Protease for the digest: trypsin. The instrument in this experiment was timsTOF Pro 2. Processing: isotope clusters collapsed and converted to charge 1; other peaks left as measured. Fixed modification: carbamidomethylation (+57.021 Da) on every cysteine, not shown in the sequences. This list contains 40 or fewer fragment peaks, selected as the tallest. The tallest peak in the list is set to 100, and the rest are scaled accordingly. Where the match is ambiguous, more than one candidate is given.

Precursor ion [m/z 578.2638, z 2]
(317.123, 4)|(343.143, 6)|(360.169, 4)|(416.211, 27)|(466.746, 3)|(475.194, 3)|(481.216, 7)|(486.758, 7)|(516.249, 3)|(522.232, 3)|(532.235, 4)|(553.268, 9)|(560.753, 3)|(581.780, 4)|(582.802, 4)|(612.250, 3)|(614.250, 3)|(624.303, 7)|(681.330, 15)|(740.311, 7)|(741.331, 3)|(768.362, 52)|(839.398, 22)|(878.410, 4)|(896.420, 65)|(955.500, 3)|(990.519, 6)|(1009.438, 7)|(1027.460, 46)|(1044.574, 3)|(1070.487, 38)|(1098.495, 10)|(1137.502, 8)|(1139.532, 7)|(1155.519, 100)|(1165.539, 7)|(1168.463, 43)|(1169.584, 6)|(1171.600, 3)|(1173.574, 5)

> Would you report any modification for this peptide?
No modification to report.

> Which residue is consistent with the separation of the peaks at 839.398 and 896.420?
Taking the difference yields 57.022, in agreement with glycine (G), residue mass 57.021.

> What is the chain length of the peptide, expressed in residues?
Residues: 13.

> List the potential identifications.
GAMGASGAHPGDK - confident

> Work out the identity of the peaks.
p (1155.519), y10 (896.420), y8 (768.362), y11 (1027.460), y4 (416.211), y9 (839.398), y7 (681.330), y12 (1098.495), y5 (553.268), y11-H2O (1009.438), b9 (740.311), y6 (624.303), y10-H2O (878.410), b4 (317.123), b6 (475.194)

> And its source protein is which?
Oligodendrocyte transcription factor 2 (Olig2, Q9EQW6), residues 57 to 69.